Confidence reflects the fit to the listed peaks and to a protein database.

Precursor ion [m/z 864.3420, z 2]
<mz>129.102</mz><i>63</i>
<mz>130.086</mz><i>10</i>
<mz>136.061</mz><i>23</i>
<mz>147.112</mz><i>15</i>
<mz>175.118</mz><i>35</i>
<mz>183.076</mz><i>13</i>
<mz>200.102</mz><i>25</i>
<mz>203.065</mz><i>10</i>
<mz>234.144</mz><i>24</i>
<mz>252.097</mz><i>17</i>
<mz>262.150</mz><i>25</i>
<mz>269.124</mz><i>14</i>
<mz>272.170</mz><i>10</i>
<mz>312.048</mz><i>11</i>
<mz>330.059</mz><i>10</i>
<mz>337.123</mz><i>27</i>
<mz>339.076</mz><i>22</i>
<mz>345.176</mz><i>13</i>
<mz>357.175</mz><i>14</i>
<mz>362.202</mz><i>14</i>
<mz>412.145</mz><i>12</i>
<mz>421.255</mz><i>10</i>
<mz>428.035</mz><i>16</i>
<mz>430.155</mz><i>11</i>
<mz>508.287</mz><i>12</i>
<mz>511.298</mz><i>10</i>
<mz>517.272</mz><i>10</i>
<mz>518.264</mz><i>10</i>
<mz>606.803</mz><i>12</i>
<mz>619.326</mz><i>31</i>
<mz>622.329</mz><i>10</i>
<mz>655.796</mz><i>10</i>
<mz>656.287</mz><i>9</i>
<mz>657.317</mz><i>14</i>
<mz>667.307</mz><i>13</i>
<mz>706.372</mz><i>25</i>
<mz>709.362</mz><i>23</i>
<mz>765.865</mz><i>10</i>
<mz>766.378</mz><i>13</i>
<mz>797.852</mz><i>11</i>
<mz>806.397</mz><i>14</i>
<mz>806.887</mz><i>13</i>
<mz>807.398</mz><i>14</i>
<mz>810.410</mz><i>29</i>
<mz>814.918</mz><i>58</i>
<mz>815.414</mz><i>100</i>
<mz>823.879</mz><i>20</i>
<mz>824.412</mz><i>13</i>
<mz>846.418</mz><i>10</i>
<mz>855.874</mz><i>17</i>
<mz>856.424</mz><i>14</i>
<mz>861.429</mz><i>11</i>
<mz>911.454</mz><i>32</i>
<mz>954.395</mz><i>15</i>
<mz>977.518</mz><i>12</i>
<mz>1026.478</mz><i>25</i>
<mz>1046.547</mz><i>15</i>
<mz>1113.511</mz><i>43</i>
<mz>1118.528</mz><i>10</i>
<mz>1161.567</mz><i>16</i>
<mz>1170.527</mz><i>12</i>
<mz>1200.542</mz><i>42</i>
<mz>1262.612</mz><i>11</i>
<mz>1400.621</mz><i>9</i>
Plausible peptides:
1. SDGS[Phospho]TSSDTTSNSFVR: likely, 80%
2. SDGST[Phospho]SSDTTSNSFVR: long shot, 10%
3. S[Phospho]DGSTSSDTTSNSFVR: long shot, 5%
Assignments (first sequence): 175.12 = y1+; 203.07 = b2+; 421.26 = y3+; 430.16 = b5-H3PO4+; 508.29 = y4+; 622.33 = y5+; 709.36 = y6+; 810.41 = y7+; 911.45 = y8+; 1026.48 = y9+; 1113.51 = y10+; 1200.54 = y11+

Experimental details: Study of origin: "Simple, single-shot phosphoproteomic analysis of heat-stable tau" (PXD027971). Species listed for the study: Macaca mulatta and Rattus norvegicus. The sample: material: dorsolateral prefrontal cortex; time: 25.3 years of age; age group: aged; extract: heat-stable fraction, TiO2 phosphopeptide enrichment. The peptides result from digestion with trypsin. Which instrument? Q Exactive.